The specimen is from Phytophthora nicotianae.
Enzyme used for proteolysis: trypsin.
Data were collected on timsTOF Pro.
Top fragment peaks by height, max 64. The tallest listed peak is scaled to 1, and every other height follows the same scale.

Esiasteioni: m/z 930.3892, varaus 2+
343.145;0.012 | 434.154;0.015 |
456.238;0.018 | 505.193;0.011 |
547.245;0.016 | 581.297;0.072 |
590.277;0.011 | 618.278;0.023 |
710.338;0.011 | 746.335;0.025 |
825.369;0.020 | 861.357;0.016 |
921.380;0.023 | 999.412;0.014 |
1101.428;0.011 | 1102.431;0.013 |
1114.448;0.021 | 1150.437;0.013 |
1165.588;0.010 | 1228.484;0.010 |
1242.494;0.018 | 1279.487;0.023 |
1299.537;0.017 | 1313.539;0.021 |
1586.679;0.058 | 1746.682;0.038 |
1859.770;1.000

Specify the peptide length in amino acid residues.
Its length is 15 residues.

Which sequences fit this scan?
1) LC[Carbamidomethyl]C[Carbamidomethyl]LAQDC[Propionamide]DEPSYSK | 0.90

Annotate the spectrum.
b3+ 434.154 | C[Carbamidomethyl]C[Carbamidomethyl]LA internal 505.193 | b4+ 547.245 | y5+ 581.297 | a5+ 590.277 | b5+ 618.278 | y6+ 710.338 | b6+ 746.335 | y7+ 825.369 | b7+ 861.357 | p-H2O++ 921.380 | y8+ 999.412 | y9+ 1114.448 | b9+ 1150.437 | y10+ 1242.494 | b10+ 1279.487 | y11+ 1313.539 | y14+ 1746.682 | p+ 1859.770